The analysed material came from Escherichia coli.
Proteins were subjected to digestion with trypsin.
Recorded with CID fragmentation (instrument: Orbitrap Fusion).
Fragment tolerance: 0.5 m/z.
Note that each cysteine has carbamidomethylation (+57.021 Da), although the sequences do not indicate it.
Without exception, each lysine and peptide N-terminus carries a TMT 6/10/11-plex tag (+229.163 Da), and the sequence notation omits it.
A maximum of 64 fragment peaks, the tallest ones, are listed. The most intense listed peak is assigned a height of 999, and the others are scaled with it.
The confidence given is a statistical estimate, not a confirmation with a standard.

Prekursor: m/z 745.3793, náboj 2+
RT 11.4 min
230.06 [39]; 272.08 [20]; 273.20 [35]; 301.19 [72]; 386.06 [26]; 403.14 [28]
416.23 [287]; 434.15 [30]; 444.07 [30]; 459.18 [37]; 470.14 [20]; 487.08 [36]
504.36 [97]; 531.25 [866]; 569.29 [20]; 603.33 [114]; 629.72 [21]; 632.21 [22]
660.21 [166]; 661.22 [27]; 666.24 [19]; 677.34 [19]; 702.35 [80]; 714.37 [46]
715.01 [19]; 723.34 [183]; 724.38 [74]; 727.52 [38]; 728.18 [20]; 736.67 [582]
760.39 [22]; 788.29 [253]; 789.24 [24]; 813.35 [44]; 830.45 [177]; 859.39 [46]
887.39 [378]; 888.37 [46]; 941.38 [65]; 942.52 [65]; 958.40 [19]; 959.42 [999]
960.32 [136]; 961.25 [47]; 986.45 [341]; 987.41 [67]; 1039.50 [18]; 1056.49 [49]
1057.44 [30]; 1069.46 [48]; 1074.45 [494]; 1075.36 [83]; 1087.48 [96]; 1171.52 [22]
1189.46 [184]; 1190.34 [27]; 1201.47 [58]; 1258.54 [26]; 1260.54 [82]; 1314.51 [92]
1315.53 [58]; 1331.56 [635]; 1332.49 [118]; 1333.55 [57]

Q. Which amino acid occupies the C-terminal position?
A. Arginine (R).

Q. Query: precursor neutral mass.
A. Neutral mass = 2 × (m/z − 1.00728) = 1488.744 Da.

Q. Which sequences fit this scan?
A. ADDEQVVTNGGR
Conf.: 99%

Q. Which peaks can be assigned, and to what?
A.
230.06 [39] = n/a; 272.08 [20] = y3-NH3; 273.20 [35] = a1; 301.19 [72] = b1; 386.06 [26] = y4-NH3; 403.14 [28] = y4
416.23 [287] = b2; 434.15 [30] = n/a; 444.07 [30] = n/a; 459.18 [37] = n/a; 470.14 [20] = n/a; 487.08 [36] = n/a
504.36 [97] = y5; 531.25 [866] = b3; 569.29 [20] = n/a; 603.33 [114] = y6; 629.72 [21] = n/a; 632.21 [22] = a4
660.21 [166] = b4; 661.22 [27] = b4 M+1; 666.24 [19] = n/a; 677.34 [19] = n/a; 702.35 [80] = y7; 714.37 [46] = n/a
715.01 [19] = n/a; 723.34 [183] = n/a; 724.38 [74] = n/a; 727.52 [38] = n/a; 728.18 [20] = n/a; 736.67 [582] = p-H2O^2+
760.39 [22] = a5; 788.29 [253] = b5; 789.24 [24] = b5 M+1; 813.35 [44] = y8-NH3; 830.45 [177] = y8; 859.39 [46] = a6
887.39 [378] = b6; 888.37 [46] = b6 M+1; 941.38 [65] = y9-H2O; 942.52 [65] = y9-NH3; 958.40 [19] = n/a; 959.42 [999] = y9
960.32 [136] = y9 M+1; 961.25 [47] = n/a; 986.45 [341] = b7; 987.41 [67] = b7 M+1; 1039.50 [18] = n/a; 1056.49 [49] = y10-H2O
1057.44 [30] = n/a; 1069.46 [48] = b8-H2O; 1074.45 [494] = y10; 1075.36 [83] = y10 M+1; 1087.48 [96] = b8; 1171.52 [22] = y11-H2O
1189.46 [184] = y11; 1190.34 [27] = y11 M+1; 1201.47 [58] = b9; 1258.54 [26] = b10; 1260.54 [82] = n/a; 1314.51 [92] = n/a
1315.53 [58] = n/a; 1331.56 [635] = n/a; 1332.49 [118] = n/a; 1333.55 [57] = n/a

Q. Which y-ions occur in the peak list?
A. y4, y5, y6, y7, y8, y9, y10 and y11.

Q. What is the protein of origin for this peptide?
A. Phosphoribosylamine--glycine ligase (purD, P15640), residues 372 to 383.

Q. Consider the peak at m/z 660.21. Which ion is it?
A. The peak at m/z 660.21 comes from b4, that is, the first 4 residues (ADDE), charge 1+.